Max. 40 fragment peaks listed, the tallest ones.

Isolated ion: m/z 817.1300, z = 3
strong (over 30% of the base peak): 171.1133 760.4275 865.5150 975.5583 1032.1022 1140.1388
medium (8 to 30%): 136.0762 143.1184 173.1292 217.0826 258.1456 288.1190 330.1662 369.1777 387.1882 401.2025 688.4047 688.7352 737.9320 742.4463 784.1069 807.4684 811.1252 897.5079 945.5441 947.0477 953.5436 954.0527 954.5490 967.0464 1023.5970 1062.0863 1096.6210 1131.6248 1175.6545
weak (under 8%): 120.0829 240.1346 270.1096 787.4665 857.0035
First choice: VASELGYVFQAITLTRQRLAGR
ID confidence: good, 90%
Mods: none
Calculated monoisotopic mass: 2448.3601 Da
Share of listed intensity explained: 80%
Backbone bonds with an ion: 8 of 21
Protein match: Uroporphyrinogen decarboxylase (UROD, P06132)
Residues: 127-148
Species: Homo sapiens
Residues whose order the peaks leave open: V8-F9, Q10-R22
Peak identities: 120.08 = F immonium, 136.08 = Y immonium, 143.12 = a2, 171.11 = b2, 217.08 = internal SE, 240.13 = b3-H2O, 258.15 = b3, 270.11 = internal ASE-H2O, 288.12 = internal ASE, 330.17 = internal SEL, 369.18 = b4-H2O, 387.19 = b4, 401.20 = internal ASEL, 742.45 = y13 2+, 760.43 = y20 3+, 784.11 = y21 3+, 807.47 = y14-NH3 2+, 811.13 = parent-H2O 3+, 857.00 = y15-NH3 2+, 865.52 = y15 2+, 947.05 = y16 2+, 967.05 = y17-NH3 2+, 975.56 = y17 2+, 1032.10 = y18 2+, 1096.62 = y19 2+, 1131.62 = y20-NH3 2+, 1140.14 = y20 2+, 1175.65 = y21 2+

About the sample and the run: Material from Homo sapiens was analysed. Fragmentation: HCD.